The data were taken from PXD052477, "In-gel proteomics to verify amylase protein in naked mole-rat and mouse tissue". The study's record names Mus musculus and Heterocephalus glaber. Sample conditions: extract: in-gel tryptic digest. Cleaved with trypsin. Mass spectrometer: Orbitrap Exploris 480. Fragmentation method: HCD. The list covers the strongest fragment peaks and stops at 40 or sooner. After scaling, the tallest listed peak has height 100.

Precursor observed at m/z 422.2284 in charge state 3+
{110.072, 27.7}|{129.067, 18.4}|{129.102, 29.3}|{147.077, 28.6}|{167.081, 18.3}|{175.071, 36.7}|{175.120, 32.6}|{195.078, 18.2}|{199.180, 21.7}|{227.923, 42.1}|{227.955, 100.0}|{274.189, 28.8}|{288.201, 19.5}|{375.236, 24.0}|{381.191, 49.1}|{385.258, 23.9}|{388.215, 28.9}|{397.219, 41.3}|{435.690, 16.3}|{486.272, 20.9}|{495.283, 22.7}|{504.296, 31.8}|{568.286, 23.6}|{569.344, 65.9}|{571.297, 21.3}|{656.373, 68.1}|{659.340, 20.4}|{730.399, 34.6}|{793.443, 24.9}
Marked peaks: [(175.12, "y1 +R"), (288.20, "y2 +I"), (385.26, "y3 +P"), (569.34, "y5 +PS"), (656.37, "y6 +S"), (793.44, "y7 +H"), (397.22, "y7++"), (495.28, "y9++ +PV"), (175.07, "b2 +SS"), (388.22, "y7-H2O++"), (486.27, "y9-H2O++"), (147.08, "a2"), (110.07, "imm(H)")]
Call: SSTPVHSPSPIR
Match probability: 99%
Competing matches: nothing close
Modified residues: none; Calculated mass: 1263.6571 Da; Precursor error: +4.9 ppm; Matched intensity: 47%; Bonds covered: 8 of 11; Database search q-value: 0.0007; Protein's organism: Heterocephalus glaber; Measured neutral mass: 1263.663 Da